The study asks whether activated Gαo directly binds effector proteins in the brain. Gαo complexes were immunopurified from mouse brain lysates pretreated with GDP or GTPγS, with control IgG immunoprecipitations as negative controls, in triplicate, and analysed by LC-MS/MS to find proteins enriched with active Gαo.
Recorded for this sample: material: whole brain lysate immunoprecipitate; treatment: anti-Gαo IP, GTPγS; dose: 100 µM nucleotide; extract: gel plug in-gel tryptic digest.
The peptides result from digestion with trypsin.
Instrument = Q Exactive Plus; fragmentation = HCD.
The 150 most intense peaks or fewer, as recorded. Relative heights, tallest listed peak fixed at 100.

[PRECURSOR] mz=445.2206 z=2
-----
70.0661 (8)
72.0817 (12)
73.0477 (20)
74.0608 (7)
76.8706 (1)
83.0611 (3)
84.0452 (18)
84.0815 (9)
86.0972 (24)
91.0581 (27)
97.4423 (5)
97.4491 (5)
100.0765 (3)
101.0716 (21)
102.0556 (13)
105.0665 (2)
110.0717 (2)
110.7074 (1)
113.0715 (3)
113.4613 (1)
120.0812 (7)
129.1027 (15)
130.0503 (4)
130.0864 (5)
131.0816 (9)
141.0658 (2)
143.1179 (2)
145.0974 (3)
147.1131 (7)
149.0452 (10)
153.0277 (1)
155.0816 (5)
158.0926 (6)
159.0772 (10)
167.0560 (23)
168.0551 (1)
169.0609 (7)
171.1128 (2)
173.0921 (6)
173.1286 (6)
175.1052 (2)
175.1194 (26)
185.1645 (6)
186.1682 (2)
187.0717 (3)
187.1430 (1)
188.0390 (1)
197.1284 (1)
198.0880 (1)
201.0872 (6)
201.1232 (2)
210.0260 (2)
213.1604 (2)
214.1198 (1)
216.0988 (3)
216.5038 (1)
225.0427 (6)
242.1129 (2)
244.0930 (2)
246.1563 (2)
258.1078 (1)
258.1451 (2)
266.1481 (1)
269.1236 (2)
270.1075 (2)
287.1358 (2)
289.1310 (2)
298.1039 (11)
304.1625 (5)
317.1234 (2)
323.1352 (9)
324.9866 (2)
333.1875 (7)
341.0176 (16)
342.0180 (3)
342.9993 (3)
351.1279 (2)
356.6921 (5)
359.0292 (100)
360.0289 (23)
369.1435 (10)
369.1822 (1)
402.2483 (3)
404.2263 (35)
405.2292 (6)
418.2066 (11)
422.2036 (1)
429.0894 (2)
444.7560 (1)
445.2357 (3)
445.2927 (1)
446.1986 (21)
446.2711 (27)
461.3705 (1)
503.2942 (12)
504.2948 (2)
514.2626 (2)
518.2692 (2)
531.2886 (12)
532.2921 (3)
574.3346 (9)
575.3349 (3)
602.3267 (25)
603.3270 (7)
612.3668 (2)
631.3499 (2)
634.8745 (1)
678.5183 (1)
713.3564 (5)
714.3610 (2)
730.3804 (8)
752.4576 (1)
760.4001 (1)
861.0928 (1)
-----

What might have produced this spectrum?
EGEAVASAR - high, 99%

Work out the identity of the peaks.
72.0817	Imm-V
84.0452	Imm-E-18
102.0556	a1
158.0926	y1-17
159.0772	a2
169.0609	b2-18
175.1194	y1
187.0717	b2
246.1563	y2
258.1078	int(GEA)
258.1451	int(VAS)
298.1039	b3-18
333.1875	y3
369.1435	b4-18
404.2263	y4
405.2292	y4 iso1
503.2942	y5
504.2948	y5 iso1
574.3346	y6
575.3349	y6 iso1
760.4001	y8

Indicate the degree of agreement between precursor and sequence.
Theory gives m/z 445.2223; the error is then -3.9 ppm.

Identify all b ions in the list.
b2.

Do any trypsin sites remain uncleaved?
Count: 0.